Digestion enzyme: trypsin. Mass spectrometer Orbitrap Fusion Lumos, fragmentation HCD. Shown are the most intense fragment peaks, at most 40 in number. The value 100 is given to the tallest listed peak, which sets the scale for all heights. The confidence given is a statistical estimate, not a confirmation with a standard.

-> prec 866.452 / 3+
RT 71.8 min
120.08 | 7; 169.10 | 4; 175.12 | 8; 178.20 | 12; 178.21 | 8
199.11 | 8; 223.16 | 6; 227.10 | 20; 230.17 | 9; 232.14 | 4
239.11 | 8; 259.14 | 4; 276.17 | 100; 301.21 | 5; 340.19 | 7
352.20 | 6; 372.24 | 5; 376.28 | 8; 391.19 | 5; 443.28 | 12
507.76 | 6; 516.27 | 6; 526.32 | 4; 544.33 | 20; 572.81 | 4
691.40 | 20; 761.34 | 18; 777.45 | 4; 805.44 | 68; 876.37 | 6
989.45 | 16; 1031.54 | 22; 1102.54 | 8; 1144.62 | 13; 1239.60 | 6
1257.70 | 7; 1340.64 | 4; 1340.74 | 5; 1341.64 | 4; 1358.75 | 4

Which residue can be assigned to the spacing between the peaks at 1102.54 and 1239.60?
A gap of 137.06 fits histidine (H), residue mass 137.06.

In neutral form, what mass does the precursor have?
The neutral mass is 2596.334 Da, from (m/z − 1.00728) × 3.

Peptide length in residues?
Residues: 22.

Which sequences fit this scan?
(+229.16)-AAATFNPELITHILDGSPEN(+0.98)TR, probability 99%

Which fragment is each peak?
m/z 120.08: imm F
m/z 175.12: y1
m/z 199.11: internal PE-CO
m/z 227.10: internal PE
m/z 230.17: intact tag
m/z 239.11: internal TH
m/z 259.14: y2-NH3
m/z 276.17: y2
m/z 301.21: b1
m/z 340.19: internal PEL
m/z 352.20: internal ITH
m/z 372.24: b2
m/z 391.19: y3
m/z 443.28: b3
m/z 526.32: b4-H2O
m/z 544.33: b4
m/z 691.40: b5
m/z 761.34: y7
m/z 777.45: a6
m/z 805.44: b6
m/z 876.37: y8
m/z 989.45: y9
m/z 1031.54: b8
m/z 1102.54: y10
m/z 1144.62: b9
m/z 1239.60: y11
m/z 1257.70: b10
m/z 1340.64: y12
m/z 1340.74: b11-H2O
m/z 1341.64: y12 M+1
m/z 1358.75: b11

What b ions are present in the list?
b1, b2, b3, b4, b5, b6, b8, b9, b10 and b11.

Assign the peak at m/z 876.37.
m/z 876.37 = y8; the last 8 residues (DGSPENTR), charge 1+.

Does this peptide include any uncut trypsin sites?
None.